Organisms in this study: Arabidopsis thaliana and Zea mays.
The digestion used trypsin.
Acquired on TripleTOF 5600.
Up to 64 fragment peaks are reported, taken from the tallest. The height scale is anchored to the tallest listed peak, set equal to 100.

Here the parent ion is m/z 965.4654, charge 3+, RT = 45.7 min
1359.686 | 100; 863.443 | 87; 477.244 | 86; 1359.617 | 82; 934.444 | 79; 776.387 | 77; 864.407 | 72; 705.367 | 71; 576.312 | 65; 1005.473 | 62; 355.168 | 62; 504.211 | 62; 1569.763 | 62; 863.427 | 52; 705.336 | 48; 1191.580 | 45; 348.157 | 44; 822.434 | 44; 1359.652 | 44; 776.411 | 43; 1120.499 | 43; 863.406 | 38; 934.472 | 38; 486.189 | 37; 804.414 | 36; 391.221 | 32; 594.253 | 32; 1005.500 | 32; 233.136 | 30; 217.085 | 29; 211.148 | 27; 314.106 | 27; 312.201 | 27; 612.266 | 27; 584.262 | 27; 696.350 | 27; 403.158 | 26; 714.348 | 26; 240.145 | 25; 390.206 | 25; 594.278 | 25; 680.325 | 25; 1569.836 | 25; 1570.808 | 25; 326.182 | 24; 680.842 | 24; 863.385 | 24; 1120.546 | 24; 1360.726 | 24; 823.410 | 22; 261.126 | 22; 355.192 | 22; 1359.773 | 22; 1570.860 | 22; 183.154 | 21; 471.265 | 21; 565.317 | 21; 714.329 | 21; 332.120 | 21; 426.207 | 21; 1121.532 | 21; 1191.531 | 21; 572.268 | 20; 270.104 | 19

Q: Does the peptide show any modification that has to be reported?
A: The answer is no.

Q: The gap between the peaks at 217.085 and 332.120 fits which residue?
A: The residue matching the gap of 115.035 is aspartate (D), residue mass 115.027.

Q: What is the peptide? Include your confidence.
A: DTDATPLPYSYTPLPAADAASAEVSGTGR [confident]

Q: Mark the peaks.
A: 390.206 [y4]; 477.244 [y5]; 576.312 [y6]; 705.367 [y7]; 776.387 [y8]; 863.427 [y9]; 934.472 [y10]; 1005.500 [y11]; 1120.546 [y12]; 1191.580 [y13]; 1359.652 [y15]; 680.325 [y15^2]; 1569.763 [y17]; 217.085 [b2]; 332.120 [b3]; 403.158 [b4]; 504.211 [b5]; 714.329 [b7]; 314.106 [b3-H2O]; 486.189 [b5-H2O]; 696.350 [b7-H2O]; 348.157 [int. PYS]; 355.168 [int. PAAD]; 426.207 [int. PAADA]; 471.265 [int. PLPY]; 612.266 [int. PYSYT]; 1121.532 [y12+i]

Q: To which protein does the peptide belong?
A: Beta-fructofuranosidase 1 (LOC542324, B6T0A9, Zea mays), residues 5 to 33; it is shared, with other genes numbering 1.

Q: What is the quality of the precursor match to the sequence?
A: We calculate m/z 965.4612, so the error is +4.4 ppm.

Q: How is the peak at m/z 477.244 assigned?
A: m/z 477.244 is due to y5, that is, the last 5 residues (SGTGR), charge 1+.

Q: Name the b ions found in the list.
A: b2, b3, b4, b5 and b7.